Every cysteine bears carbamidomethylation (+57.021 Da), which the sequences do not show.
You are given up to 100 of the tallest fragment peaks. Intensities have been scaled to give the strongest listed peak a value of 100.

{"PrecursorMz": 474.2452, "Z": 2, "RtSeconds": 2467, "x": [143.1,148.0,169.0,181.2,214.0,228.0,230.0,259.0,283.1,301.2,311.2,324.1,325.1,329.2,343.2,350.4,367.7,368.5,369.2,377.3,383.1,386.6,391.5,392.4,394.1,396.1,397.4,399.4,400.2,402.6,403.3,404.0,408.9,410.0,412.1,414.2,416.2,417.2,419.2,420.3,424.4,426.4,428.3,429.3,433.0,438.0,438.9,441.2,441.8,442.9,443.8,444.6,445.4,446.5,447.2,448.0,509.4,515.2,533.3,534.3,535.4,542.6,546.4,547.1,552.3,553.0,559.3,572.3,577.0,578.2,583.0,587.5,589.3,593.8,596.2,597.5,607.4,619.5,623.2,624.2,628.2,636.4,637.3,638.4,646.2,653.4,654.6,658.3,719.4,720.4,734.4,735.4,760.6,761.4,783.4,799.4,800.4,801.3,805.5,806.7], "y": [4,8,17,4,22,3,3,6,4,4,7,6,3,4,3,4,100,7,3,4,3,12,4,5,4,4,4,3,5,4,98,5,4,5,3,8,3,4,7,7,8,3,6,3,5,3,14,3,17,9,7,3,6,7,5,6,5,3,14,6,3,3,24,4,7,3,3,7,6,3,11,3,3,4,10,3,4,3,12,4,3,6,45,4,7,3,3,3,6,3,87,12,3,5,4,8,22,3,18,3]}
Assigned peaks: 143.1 -> b2, 148.0 -> y1, 214.0 -> b3, 367.7 -> y6(2+), 403.3 -> y7(2+), 412.1 -> y3, 438.9 -> y8(2+), 637.3 -> y5, 638.4 -> y5 iso1, 734.4 -> y6, 735.4 -> y6 iso1, 783.4 -> b8-17, 800.4 -> b8, 801.3 -> b8 iso1, 805.5 -> y7, 806.7 -> y7 iso1
Top hit: AAAPPKTYE
Conf.: confident, 99%
Lower-ranked matches: none
PTMs: none; Molecular formula: C43H66N10O14; Precursor mass error: -0.2 ppm; Backbone bonds with an ion: 6 of 8; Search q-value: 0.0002; From protein: Glycylpeptide N-tetradecanoyltransferase (nmt1, O43010); Neutral mass: 946.476 Da; Residues the ladder does not order: P5-K6, T7-Y8

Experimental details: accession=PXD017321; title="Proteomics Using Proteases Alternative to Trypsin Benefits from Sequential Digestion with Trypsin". Sample origin: Schizosaccharomyces pombe OY26. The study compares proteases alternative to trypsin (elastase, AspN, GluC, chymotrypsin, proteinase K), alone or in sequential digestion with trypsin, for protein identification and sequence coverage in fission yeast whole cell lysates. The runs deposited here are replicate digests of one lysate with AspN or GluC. Sample conditions: strain: oy26; material: whole cell lysate; extract: in-gel digest with GluC. The proteins underwent Glu-C digestion. Instrument: LTQ Orbitrap Elite; fragmentation: CID. Expect fragment mass errors of up to 0.5 m/z.